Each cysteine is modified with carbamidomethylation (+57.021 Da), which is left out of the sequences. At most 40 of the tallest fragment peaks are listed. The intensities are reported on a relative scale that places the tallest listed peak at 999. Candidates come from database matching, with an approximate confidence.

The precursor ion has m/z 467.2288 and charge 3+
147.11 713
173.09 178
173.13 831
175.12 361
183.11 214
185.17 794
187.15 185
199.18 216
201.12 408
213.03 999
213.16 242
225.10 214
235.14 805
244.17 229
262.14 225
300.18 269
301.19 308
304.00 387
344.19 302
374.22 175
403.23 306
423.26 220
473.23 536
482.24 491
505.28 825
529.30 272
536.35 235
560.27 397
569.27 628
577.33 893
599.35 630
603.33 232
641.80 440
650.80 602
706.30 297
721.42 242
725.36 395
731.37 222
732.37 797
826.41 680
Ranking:
1. VYSSHTGYPGGFK, 0.99
Molecular formula: C65H90N16O19
Theoretical neutral mass: 1398.6568 Da
Mass error: +5.5 ppm
Backbone bonds with an ion: 7 of 12
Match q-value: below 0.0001
Protein match: Large ribosomal subunit protein uL13m (MRPL13, Q3SYS1)
Species: Bos taurus
Precursor neutral mass: 1398.665 Da
Annotation:
- y1, 147.11
- y5, 505.28
- y7, 725.36
- y8, 826.41
- y9++, 482.24
- y11++, 569.27
- y12++, 650.80
- y9-H2O++, 473.23
- y11-H2O++, 560.27
- y12-H2O++, 641.80
- a2, 235.14

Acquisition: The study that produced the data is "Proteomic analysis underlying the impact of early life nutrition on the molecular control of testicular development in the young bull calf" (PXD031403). The specimen is from Bos taurus. Experimental condition: material: testes parenchyma. Proteins were cut into peptides with trypsin. Tandem mass spectra were obtained on Q Exactive by means of HCD fragmentation.